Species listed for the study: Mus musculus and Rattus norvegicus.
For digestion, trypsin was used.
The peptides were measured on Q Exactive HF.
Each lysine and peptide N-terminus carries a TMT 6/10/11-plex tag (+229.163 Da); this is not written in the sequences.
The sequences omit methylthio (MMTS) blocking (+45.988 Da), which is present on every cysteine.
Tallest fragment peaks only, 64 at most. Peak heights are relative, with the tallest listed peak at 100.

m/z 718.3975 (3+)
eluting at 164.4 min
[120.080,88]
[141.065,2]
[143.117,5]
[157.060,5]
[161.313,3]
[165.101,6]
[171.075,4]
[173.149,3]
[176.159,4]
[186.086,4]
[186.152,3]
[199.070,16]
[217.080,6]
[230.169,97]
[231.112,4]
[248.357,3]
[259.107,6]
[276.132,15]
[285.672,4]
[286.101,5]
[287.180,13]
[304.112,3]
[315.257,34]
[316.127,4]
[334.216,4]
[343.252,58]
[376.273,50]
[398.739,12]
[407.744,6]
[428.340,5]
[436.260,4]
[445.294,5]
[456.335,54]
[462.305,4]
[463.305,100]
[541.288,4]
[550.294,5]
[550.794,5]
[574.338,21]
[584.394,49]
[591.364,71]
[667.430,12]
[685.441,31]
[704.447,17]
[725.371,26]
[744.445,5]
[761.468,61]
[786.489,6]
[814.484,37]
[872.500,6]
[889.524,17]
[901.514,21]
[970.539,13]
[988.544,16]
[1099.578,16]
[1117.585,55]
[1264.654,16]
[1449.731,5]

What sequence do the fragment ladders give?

A neutral mass of 2152.171 Da follows from the precursor at m/z 718.3975 with charge 3+.

y series, read from the C-terminus, beginning at water plus a proton (19.018):
y1 376.273: +357.255 = K(+229.16)
y2 463.305: +87.032 = S
y3 591.364: +128.059 = Q
y4 704.447: +113.083 = L/I
y5 761.468: +57.021 = G
y6 889.524: +128.056 = Q
Step from the final y ion to the whole peptide (MH+): 1263.65 = residues not identified by this step

b ions in order from the N-terminus, measured from a proton (1.007):
b1 343.252: +342.245 = L/I with the terminal +229.16
b2 456.335: +113.083 = L/I
b3 584.394: +128.059 = Q
b4 685.441: +101.047 = T
b5 814.484: +129.043 = E
b6 901.514: +87.030 = S
b7 988.544: +87.030 = S
b8 1117.585: +129.041 = E
b9 1264.654: +147.069 = F
b11 1449.731: +185.077 = perhaps A + N, or G + Q (order unknown)

The peptide in the match is LLQTESSEFQGLQSK, at 2152.178 Da by calculation. The steps do not tell L from I, so the letters chosen there are not shown by the ladders.

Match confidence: 0.99
Matched peaks: imm F = 120.080; internal QG = 186.086; internal ES-H2O = 199.070; internal ES = 217.080; tag ion = 230.169; internal FQ = 276.132; internal ESS-H2O = 286.101; y3-H2O++ = 287.180; internal ESS = 304.112; a1 = 315.257; b1 = 343.252; y1 = 376.273; a2 = 428.340; y6-H2O++ = 436.260; y2-H2O = 445.294; b2 = 456.335; y2 = 463.305; y3-NH3 = 574.338; b3 = 584.394; y3 = 591.364; b4-H2O = 667.430; b4 = 685.441; y4 = 704.447; y5-NH3 = 744.445; y5 = 761.468; a5 = 786.489; b5 = 814.484; y6-NH3 = 872.500; y6 = 889.524; b6 = 901.514; b7-H2O = 970.539; b7 = 988.544; b8-H2O = 1099.578; b8 = 1117.585; b9 = 1264.654; b11 = 1449.731